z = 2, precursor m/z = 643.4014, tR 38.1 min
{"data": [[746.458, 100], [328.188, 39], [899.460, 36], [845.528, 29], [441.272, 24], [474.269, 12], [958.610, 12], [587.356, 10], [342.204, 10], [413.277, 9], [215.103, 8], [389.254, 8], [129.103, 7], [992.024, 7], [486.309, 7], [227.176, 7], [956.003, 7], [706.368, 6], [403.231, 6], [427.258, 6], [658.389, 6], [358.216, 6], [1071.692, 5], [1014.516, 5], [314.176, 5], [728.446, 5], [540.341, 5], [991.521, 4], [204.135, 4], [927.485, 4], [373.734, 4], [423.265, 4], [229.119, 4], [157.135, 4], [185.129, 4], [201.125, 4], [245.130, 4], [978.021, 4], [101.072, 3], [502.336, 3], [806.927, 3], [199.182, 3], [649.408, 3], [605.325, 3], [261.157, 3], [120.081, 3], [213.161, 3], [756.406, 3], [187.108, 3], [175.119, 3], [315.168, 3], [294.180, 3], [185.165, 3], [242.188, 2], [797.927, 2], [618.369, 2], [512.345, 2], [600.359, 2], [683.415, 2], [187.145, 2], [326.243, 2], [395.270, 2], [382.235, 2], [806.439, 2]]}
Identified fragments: F immonium (120.081), y1-H2O (129.103), int(LV-CO) (185.165), a2 (187.108), int(LL-CO) (199.182), int(DL-CO) (201.125), y2 (204.135), int(LV) (213.161), b2 (215.103), int(LL) (227.176), int(DL) (229.119), int(LK) (242.188), int(PF) (245.130), y3 (261.157), int(LLV) (326.243), b3 (328.188), int(DLL) (342.204), int(PFL) (358.216), y7++ (373.734), y4 (389.254), a4 (413.277), y8++ (423.265), b4 (441.272), int(PFLK) (486.309), y5 (502.336), a5 (512.345), b5 (540.341), y6 (649.408), y7 (746.458), y8 (845.528), y9 (958.610), y10 (1071.692)
Match: VDLLVPFLKGGK, high
Modified residues: none
Chemical formula: C62H104N14O15
Calculated monoisotopic mass: 1284.7806 Da
Mass error: +6.0 ppm
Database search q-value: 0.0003
Measured neutral mass: 1284.788 Da
Termini: one end was not made by the enzyme
Order not shown by the fragments: V1-D2, G11-K12

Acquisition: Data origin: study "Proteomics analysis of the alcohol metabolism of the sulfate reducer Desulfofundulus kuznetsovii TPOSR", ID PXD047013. The sample was taken from Desulfofundulus sp. TPOSR. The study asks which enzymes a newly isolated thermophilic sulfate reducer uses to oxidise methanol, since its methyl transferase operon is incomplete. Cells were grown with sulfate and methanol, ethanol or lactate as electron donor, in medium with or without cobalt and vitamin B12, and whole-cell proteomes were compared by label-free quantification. Experimental condition: strain: TPOSR (DSM 110707); genome: GCF_011393055.1; material: cells; treatment: lactate (20 mM) as electron donor; time: mid-exponential phase. Digest: trypsin. Instrument and fragmentation method: Orbitrap Exploris 480, HCD.